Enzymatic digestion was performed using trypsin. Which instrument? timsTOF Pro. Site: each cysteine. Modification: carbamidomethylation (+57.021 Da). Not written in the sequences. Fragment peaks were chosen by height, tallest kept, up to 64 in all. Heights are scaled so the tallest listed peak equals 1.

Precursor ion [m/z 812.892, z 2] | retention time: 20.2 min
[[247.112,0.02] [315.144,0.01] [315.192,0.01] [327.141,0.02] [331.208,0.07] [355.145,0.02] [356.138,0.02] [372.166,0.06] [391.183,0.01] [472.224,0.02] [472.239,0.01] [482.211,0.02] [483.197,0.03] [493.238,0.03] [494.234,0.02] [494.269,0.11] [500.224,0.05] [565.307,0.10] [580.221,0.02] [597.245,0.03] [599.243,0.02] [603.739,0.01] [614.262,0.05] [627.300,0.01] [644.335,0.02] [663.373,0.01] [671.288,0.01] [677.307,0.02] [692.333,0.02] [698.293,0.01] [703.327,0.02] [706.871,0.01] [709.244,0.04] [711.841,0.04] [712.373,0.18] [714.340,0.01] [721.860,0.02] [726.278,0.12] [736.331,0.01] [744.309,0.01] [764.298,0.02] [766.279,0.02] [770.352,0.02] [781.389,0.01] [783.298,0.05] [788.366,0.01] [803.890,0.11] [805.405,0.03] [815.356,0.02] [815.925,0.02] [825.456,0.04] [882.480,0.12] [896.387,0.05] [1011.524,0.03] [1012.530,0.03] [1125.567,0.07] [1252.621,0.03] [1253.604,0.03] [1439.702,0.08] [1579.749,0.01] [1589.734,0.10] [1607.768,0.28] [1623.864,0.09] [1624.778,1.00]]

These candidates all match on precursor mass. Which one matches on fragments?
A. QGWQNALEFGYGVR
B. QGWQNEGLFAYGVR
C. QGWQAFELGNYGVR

Best fit: B
Matched ions (b and y): 9 for A, 12 for B and 7 for C.

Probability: 0.99
Fragment matches: 315.144 int. WQ, 331.208 y3+, 372.166 b3+, 482.211 b4-H2O+, 483.197 b4-NH3+, 494.269 y4+, 500.224 b4+, 565.307 y5+, 597.245 b5-NH3+, 614.262 b5+, 711.841 y12-NH3++, 712.373 y6+, 726.278 b6-NH3+, 783.298 b7-NH3+, 803.890 p-H2O++, 825.456 y7+, 882.480 y8+, 896.387 b8-NH3+, 1011.524 y9+, 1012.530 y9+ isotope, 1125.567 y10+, 1439.702 y12+, 1624.778 p+